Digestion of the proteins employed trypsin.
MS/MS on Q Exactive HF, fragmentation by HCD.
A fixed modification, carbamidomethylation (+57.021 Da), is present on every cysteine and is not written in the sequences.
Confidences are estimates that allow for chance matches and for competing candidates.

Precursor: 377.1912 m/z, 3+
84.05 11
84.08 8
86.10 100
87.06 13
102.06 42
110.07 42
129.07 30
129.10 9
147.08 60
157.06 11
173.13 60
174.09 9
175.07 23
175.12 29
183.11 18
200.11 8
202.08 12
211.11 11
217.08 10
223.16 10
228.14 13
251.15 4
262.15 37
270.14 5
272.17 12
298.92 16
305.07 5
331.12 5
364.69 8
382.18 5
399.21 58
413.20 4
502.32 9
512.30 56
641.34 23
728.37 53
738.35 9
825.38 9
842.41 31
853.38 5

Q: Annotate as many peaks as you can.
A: y1 +R at 175.12 | y2 +S at 262.15 | y3 +H at 399.21 | y3 2+ at 200.11 | y4 +L at 512.30 | y5 +E at 641.34 | y6 +S at 728.37 | y6 2+ at 364.69 | y7 +N at 842.41 | b2 +SS at 175.07 | y3-NH3 at 382.18 | y7-NH3 at 825.38 | y7-NH3 2+ at 413.20 | b2-H2O at 157.06 | b3-H2O at 270.14 | a2 at 147.08 | int NS-CO at 174.09 | int NS at 202.08 | int SE at 217.08 | int LH-CO at 223.16 | int LN at 228.14 | int LH at 251.15 | int NSE at 331.12 | immonium E-H2O at 84.05 | immonium L/I at 86.10 | immonium N at 87.06 | immonium E at 102.06 | immonium H at 110.07

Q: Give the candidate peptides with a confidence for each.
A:
#1 SSLNSELHSR | 99%

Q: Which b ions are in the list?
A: b2.

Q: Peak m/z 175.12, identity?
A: The identity of the m/z 175.12 peak is y1: the last residue (R), charge 1+.